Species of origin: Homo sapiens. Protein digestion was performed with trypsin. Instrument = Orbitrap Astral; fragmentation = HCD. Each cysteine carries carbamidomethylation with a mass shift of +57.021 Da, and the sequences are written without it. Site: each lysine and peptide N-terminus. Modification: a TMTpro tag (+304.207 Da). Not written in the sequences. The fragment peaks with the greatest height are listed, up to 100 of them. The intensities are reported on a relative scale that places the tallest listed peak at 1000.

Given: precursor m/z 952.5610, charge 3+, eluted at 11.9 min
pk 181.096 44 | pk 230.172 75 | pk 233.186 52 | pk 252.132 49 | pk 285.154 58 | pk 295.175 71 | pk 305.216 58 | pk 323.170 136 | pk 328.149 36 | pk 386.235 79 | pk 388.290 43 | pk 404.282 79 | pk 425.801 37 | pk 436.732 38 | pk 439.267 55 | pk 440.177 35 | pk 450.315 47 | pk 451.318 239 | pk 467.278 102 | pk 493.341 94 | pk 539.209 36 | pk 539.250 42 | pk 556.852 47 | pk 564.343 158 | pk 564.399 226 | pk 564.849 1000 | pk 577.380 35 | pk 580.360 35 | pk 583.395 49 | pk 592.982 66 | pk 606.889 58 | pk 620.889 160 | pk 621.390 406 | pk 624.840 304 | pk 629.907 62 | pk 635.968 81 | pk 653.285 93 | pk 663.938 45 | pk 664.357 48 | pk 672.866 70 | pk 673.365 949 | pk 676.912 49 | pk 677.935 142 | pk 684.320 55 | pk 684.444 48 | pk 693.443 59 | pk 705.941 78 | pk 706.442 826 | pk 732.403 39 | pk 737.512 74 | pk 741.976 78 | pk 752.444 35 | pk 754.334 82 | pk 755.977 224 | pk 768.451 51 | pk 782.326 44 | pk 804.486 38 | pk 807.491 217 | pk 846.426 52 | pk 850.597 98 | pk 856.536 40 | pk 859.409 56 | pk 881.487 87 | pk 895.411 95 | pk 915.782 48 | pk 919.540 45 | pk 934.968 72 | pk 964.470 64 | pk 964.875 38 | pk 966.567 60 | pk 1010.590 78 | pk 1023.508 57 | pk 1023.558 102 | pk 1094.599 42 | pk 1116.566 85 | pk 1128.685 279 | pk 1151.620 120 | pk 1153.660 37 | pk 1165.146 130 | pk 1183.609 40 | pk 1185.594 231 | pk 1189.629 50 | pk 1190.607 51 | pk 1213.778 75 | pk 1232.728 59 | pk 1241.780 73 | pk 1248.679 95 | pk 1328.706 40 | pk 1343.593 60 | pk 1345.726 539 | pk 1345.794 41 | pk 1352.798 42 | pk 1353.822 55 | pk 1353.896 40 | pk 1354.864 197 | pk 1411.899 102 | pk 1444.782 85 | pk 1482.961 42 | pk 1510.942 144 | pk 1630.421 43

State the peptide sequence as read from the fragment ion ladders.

Converting the precursor at m/z 952.5610 (3+) to neutral mass gives 2854.661 Da.

y-ion series, C-terminus onward, starting at 19.018 (water plus a proton):
y1 451.318: +432.300 = K(+304.21)
y2 564.399: +113.081 = L/I
y3 693.443: +129.044 = E
y4 807.491: +114.048 = N
y6 1023.558: +216.067 = a gap that could be D + T, or E + S
y7 1094.599: +71.041 = A
y8 1151.620: +57.021 = G
y9 1248.679: +97.059 = P
y10 1345.726: +97.047 = P
y11 1444.782: +99.056 = V
Difference between MH+ and the last y ion: 1410.89 = a gap, left open

From a start of one proton (1.007), the b ions read from the N-terminal end:
b1 737.512: +736.505 = K(+304.21) with the terminal +304.21
b2 850.597: +113.085 = L/I
b4 1128.685: +278.088 = a gap that could be D + Y, or M + M(+15.99)
b5 1241.780: +113.095 = L/I
b6 1354.864: +113.084 = L/I
b8 1510.942: +156.078 = a gap that could be G + V

The complement of y 1444.782 lies 57.03 from b 1354.864: G

Combined: KL<278.088>LLGVPPGA<216.067>NELK. These steps give only the mass of each gap. I and L are not distinguished.

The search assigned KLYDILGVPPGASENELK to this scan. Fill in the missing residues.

278.088 Da is YD, whose residues add up to 278.090.
216.067 Da is SE, whose residues add up to 216.075.
The peptide's calculated mass is 2854.663 Da.

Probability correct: 99%
Fragment matches: {"y1 +K": 451.318, "y2 +L": 564.399, "y3 +E": 693.443, "y4 +N": 807.491, "y6 +SE": 1023.558, "y7 +A": 1094.599, "y8 +G": 1151.620, "y9 +P": 1248.679, "y9++": 624.840, "y10 +P": 1345.726, "y10++": 673.365, "y11 +V": 1444.782, "b1 +K": 737.512, "b2 +L": 850.597, "b2++": 425.801, "b4 +YD": 1128.685, "b4++": 564.849, "b5 +I": 1241.780, "b5++": 621.390, "b6 +L": 1354.864, "b6++": 677.935, "b7++ +G": 706.442, "b8 +V": 1510.942, "b8++": 755.977, "y10-NH3": 1328.706, "y10-H2O++": 664.357, "a5": 1213.778, "internal PPG": 252.132, "internal PPGA": 323.170, "intact tag": 305.216}